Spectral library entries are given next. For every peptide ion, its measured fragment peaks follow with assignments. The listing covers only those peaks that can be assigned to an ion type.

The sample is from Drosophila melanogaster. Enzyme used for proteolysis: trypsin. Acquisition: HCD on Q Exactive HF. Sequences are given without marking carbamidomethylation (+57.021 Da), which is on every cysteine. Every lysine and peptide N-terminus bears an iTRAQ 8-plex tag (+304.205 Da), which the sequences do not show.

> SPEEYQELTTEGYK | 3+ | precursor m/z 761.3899
101.071  308 immonium Q
102.055  216 immonium E
136.075  1000 immonium Y
305.208  211 intact tag
392.240  577 b(1)
421.168  47 EYQ internal
451.313  504 y(1)
614.372  103 y(2)
618.334  127 b(3)
671.399  260 y(3)
747.376  413 b(4)
901.483  50 y(5)
910.438  114 b(5)
1038.493  51 b(6)
1167.537  124 b(7)
Confidence: 99%

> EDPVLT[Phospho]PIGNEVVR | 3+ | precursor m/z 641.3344
102.054  250 immonium E
158.091  92 y(1)-NH3
175.117  718 y(1)
257.157  66 y(2)-NH3
301.112  79 GNE internal
305.208  271 intact tag
434.249  299 b(1)
549.274  1000 b(2)
646.320  120 b(3)
673.358  431 y(6)
745.393  244 b(4)
786.433  225 y(7)
883.489  99 y(8)
966.529  96 y(9)-H3PO4
Confidence: 99%

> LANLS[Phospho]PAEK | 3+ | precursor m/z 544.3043
102.054  203 immonium E
305.206  465 intact tag
418.289  895 b(1)
451.309  1000 y(1)
489.325  506 b(2)
562.337  74 y(2)-H2O
580.351  492 y(2)
603.365  637 b(3)
651.386  453 y(3)
748.431  89 y(4)
785.474  108 b(5)-H3PO4
Confidence: 99%

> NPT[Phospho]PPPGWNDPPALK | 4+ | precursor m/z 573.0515
159.092  548 immonium W
252.134  39 PPG internal
266.149  54 PPA internal
305.210  232 intact tag
391.257  43 a(1)
415.272  49 y(5)^2+
419.252  1000 b(1)
451.316  549 y(1)
564.398  202 y(2)
570.227  52 PT[Phospho]PPP internal
599.341  321 b(3)-H3PO4
635.432  181 y(3)
732.492  203 y(4)
829.545  102 y(5)
Confidence: 99%